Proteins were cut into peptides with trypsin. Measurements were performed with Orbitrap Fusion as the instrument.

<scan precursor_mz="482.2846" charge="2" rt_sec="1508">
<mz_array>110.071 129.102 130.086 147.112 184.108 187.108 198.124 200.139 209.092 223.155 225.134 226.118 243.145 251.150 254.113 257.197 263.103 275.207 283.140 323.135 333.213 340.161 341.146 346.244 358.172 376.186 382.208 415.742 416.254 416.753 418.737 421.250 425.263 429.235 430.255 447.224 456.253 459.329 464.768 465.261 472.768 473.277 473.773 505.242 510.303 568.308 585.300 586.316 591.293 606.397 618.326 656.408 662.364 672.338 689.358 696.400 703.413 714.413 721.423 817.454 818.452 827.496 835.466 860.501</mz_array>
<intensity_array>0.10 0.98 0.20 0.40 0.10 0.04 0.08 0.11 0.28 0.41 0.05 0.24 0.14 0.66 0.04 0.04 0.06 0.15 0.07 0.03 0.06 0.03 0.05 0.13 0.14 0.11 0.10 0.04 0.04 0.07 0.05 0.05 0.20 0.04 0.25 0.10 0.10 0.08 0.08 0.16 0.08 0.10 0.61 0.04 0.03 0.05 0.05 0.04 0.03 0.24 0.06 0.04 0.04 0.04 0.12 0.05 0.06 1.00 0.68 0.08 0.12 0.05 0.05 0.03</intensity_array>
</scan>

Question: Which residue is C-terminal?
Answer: Lysine (K).

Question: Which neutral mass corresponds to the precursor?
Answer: Applying (m/z − 1.00728) × 2 yields 962.555 Da.

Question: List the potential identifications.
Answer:
1. NKDFLAKK - firm, 99%

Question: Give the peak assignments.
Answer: 129.102 -> y1-18, 130.086 -> y1-17, 147.112 -> y1, 200.139 -> int(AK), 225.134 -> b2-18, 226.118 -> b2-17, 243.145 -> b2, 257.197 -> y2-18, 263.103 -> int(DF), 275.207 -> y2, 340.161 -> b3-18, 341.146 -> b3-17, 346.244 -> y3, 358.172 -> b3, 376.186 -> int(DFL), 416.254 -> y7-18^2, 416.753 -> y7-17^2, 425.263 -> y7^2, 447.224 -> int(DFLA), 459.329 -> y4, 473.277 -> precursor-18^2, 473.773 -> precursor-17^2, 505.242 -> b4, 606.397 -> y5, 618.326 -> b5, 672.338 -> b6-17, 689.358 -> b6, 703.413 -> y6-18, 721.423 -> y6, 817.454 -> b7

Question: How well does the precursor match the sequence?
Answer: The computed m/z is 482.2847; the error is therefore -0.3 ppm.

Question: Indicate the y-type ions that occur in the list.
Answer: y1, y2, y3, y4, y5, y6 and y7.

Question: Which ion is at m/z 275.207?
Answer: m/z 275.207 is due to y2, that is, the last 2 residues (KK), charge 1+.